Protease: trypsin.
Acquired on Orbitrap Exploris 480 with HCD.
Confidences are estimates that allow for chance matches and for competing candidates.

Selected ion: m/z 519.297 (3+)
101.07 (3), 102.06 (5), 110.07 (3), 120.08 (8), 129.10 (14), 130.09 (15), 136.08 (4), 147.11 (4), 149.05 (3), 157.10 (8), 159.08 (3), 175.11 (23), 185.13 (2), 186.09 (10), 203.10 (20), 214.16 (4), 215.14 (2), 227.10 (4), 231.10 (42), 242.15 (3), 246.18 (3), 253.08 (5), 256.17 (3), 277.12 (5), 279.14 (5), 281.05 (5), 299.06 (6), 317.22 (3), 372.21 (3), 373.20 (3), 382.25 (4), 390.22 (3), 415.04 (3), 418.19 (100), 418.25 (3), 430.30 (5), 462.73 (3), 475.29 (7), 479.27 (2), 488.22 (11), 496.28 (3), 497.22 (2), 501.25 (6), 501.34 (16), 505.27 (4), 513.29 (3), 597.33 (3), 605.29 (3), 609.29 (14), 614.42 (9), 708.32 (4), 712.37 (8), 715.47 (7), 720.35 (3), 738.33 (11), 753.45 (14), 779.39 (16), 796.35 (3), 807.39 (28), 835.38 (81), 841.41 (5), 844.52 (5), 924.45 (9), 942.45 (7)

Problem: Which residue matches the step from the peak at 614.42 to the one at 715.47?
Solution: Difference 101.05, in line with threonine (T) (residue mass 101.05).

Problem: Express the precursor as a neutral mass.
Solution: The expression (m/z − 1.00728) × 3 evaluates to 1554.869 Da.

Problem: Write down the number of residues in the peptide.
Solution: It contains 15 residues.

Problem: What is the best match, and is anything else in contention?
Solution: KGPVNTDETIALAVK 99%

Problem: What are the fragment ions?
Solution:
* 501.34 = y5
* 130.09 = y1-NH3
* 129.10 = y1-H2O
* 614.42 = y6
* 924.45 = b9-H2O
* 712.37 = b7
* 715.47 = y7
* 942.45 = b9
* 102.06 = imm(E)
* 841.41 = b8
* 844.52 = y8
* 430.30 = y4
* 147.11 = y1
* 382.25 = b4
* 317.22 = y3
* 462.73 = b9-H2O^2
* 513.29 = precursor-H2O^3
* 597.33 = b6
* 246.18 = y2
* 479.27 = b5-NH3